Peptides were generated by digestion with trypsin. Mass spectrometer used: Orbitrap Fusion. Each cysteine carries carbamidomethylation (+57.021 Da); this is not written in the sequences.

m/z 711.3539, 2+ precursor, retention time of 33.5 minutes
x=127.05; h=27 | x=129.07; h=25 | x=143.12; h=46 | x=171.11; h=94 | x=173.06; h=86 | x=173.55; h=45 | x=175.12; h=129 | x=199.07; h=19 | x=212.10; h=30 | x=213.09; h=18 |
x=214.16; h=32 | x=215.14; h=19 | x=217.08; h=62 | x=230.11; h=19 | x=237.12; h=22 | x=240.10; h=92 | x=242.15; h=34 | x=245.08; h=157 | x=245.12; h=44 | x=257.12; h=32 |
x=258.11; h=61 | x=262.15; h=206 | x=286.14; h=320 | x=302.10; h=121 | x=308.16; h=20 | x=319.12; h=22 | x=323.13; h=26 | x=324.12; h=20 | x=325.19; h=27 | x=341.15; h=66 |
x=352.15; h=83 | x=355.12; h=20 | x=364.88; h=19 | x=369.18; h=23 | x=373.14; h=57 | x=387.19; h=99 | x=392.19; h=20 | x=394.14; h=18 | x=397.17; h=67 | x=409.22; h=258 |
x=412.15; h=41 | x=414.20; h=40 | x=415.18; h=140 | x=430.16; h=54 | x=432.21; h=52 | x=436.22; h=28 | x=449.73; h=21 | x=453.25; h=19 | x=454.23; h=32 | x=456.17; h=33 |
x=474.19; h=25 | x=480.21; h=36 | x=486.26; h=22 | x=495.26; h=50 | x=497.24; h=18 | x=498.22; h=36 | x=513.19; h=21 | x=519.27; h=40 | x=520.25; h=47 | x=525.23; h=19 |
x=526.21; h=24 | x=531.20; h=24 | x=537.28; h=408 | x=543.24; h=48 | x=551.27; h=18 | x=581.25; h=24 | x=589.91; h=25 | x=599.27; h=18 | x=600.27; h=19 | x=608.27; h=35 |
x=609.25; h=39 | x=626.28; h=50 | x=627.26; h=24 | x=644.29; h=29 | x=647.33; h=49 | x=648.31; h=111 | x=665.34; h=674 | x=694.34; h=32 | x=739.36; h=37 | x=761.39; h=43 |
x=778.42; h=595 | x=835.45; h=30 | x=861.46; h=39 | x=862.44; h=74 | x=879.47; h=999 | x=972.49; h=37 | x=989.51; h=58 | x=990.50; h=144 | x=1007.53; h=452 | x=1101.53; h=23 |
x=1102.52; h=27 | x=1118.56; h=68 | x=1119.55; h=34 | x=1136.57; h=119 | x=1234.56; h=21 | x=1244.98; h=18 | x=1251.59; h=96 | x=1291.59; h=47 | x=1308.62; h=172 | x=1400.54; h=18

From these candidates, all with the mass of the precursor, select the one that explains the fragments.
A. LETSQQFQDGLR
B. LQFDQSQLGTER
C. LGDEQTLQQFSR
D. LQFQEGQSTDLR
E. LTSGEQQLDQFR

Answer: C
A count of matched b and y ions gives 2 for A, 4 for B, 16 for C, 3 for D and 3 for E.

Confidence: 99%
Matched peaks: 879.47 y7; 665.34 y5; 778.42 y6; 1007.53 y8; 537.28 y4; 286.14 b3; 409.22 y3; 262.15 y2; 1308.62 y11; 245.08 int(DE); 990.50 y8-NH3; 415.18 b4; 175.12 y1; 302.10 int(GDE); 1136.57 y9; 648.31 y5-NH3; 387.19 a4; 1251.59 y10; 171.11 b2; 240.10 int(EQ-H2O); 173.06 int(GD); 862.44 y7-NH3; 1118.56 y9-H2O; 397.17 b4-H2O; 217.08 int(DE-CO); 258.11 int(EQ); 989.51 y8-H2O; 373.14 int(DEQ); 430.16 int(GDEQ); 495.26 y8-H2O^2+; 626.28 b6-H2O; 647.33 y5-H2O; 543.24 b5; 520.25 y4-NH3; 1291.59 y11-NH3; 143.12 a2; 245.12 y2-NH3; 761.39 y6-NH3; 519.27 y4-H2O; 861.46 y7-H2O; 739.36 b7-H2O; 1119.55 y9-NH3; 242.15 int(LQ); 257.12 int(QQ); 214.16 int(LQ-CO); 212.10 int(QT-H2O); 644.29 b6; 474.19 int(DEQT); 627.26 b6-NH3; 526.21 b5-NH3; 1234.56 y10-NH3; 392.19 y3-NH3; 355.12 int(DEQ-H2O); 525.23 b5-H2O; 215.14 int(TL); 230.11 int(QT)